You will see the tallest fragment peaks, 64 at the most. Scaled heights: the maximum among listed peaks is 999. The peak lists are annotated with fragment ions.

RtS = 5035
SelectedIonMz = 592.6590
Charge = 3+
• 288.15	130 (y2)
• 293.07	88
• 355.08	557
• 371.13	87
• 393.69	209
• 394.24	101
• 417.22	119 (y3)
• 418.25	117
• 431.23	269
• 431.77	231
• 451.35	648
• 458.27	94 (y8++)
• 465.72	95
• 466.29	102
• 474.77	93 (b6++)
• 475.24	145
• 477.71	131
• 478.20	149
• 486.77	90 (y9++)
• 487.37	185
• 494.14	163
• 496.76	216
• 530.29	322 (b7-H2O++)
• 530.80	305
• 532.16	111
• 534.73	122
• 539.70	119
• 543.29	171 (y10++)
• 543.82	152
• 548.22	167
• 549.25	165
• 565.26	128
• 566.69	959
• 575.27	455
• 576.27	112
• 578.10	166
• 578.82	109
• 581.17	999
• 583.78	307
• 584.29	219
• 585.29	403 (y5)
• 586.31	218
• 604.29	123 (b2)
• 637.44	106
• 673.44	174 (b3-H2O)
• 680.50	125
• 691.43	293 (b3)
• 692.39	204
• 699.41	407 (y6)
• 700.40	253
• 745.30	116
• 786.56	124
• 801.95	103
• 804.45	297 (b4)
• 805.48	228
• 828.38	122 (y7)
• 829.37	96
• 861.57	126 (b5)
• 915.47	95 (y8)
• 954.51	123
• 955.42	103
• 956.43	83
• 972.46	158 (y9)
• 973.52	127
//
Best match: [+304.2071]-IWSLGSENPAELR, 0.99
Share of listed intensity explained: 24% | Backbone bonds with an ion: 9 of 12 | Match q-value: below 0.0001 | Neutral mass: 1774.955 Da | Order not fixed by the main ion series: I1-W2, P9-A10, L12-R13

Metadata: The sample under study is from Streptomyces formicae. Experimental condition: material: whole-cell biomass; medium: SFM agar; time: 5 days growth. Enzyme used for proteolysis: trypsin. The peptide ions were fragmented by CID; the mass spectrometer was Orbitrap Eclipse. Fragment tolerance: 0.5 m/z.